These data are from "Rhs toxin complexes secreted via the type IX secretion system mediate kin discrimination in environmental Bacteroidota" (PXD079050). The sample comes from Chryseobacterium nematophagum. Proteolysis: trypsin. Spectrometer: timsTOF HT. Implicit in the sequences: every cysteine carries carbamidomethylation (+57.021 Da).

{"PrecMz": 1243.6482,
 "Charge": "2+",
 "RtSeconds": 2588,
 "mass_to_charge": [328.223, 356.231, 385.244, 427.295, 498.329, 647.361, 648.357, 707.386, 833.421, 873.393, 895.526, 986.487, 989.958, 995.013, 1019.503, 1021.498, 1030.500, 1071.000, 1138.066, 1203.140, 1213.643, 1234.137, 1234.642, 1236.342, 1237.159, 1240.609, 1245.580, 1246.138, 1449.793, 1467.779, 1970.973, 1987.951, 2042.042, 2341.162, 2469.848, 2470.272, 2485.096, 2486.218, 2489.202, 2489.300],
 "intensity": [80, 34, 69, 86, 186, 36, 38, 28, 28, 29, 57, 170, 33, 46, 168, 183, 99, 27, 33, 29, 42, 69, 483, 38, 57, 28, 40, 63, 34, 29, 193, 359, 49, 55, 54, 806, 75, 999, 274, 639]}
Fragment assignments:
prec-NH3 2+	1234.642
b5	498.329
y19-NH3 2+	1021.498
y8	1019.503
b4	427.295
b3	328.223
prec-H2O 2+	1234.137
b9	895.526
y5	647.361
y3-H2O	356.231
b15-NH3	1449.793
Proposed sequence: TLIVAPQTAGCVGVVPM(ox)QCLQVK selected as M+1 [0.65]; TLIVAPQ(deam)TAGCVGVVPM(ox)QCLQVK [0.05]
Neutral mass: 2485.282 Da (M+1 peak)